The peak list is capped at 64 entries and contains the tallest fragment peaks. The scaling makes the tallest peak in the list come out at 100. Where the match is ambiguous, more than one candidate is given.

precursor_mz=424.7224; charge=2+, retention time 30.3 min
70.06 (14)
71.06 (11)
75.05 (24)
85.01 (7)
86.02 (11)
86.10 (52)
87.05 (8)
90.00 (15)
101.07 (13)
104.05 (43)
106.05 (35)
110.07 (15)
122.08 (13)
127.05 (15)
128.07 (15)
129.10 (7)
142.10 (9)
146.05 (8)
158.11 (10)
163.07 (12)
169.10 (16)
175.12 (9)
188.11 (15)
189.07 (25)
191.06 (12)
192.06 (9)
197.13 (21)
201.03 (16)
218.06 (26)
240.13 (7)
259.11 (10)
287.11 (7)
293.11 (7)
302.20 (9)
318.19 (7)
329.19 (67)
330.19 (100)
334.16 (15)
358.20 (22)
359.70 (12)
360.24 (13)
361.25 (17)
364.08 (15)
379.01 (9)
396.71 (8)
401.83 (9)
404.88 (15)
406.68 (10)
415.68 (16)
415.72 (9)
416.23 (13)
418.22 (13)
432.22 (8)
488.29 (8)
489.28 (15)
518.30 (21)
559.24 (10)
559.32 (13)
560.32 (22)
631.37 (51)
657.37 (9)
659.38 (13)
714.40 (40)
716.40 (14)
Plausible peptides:
1. GC(cam)LEITR (prob. 0.90)
Mods: carbamidomethylation on C2 | Calculated mass: 847.4222 Da | Mass error: +9.5 ppm | Bond coverage: 3 of 6 | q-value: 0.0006 | Measured neutral mass: 847.430 Da | Residues the ladder does not order: G1-C2, E4-T6
Peak assignments: {"imm L/I": 86.10, "y1": 175.12, "b2": 218.06, "precursor-H2O²⁺": 415.72, "y4": 518.30, "y5": 631.37}

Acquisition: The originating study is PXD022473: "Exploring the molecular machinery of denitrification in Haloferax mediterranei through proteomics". Sample species: Haloferax mediterranei ATCC 33500. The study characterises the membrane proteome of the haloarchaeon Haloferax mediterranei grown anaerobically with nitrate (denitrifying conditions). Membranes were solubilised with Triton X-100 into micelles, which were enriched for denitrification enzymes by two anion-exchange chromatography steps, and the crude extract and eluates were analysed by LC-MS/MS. Sample conditions: strain: R-4 (ATCC 33500); material: membrane fraction (detergent micelles); genotype: wild type; treatment: anaerobic with 50 mM nitrate (denitrifying); time: 6 days anaerobic incubation; medium: 20% salt water with 0.5% yeast extract; extract: Triton X-100 solubilised membrane proteins; method: reversed-phase peptide LC, positive ESI QTOF, Auto MS/MS. Protease for the digest: trypsin. The data were collected using CID fragmentation.